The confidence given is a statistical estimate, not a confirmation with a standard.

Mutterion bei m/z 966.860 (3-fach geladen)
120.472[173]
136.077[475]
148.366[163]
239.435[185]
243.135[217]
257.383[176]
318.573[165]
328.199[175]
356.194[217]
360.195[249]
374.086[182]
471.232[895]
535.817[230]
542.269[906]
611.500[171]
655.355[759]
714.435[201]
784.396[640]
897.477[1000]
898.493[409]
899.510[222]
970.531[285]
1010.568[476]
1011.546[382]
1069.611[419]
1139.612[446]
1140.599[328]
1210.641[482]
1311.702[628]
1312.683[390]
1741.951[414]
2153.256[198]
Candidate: VGAGAPVYLAAVLEYLTAEILELAGN(-17.03)AAR
Probability: 35%
Labelled peaks:
471.23,y5
542.27,y6 +A
655.36,y7 +L
784.40,y8 +E
897.48,y9 +L
1010.57,y10 +I
1139.61,y11 +E
1210.64,y12 +A
1311.70,y13 +T
356.19,b5
899.51,b10
970.53,b11 +A
1069.61,b12 +V
1741.95,b18-H2O
328.20,a5
243.14,int(LE)
360.20,int(PVY)
136.08,immonium Y

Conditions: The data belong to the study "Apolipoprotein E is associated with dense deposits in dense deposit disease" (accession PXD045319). Derived from Homo sapiens. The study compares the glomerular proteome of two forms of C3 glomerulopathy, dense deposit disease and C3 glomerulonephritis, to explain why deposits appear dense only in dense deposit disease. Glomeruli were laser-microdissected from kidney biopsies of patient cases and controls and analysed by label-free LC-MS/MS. Enzymatic digestion was performed using trypsin.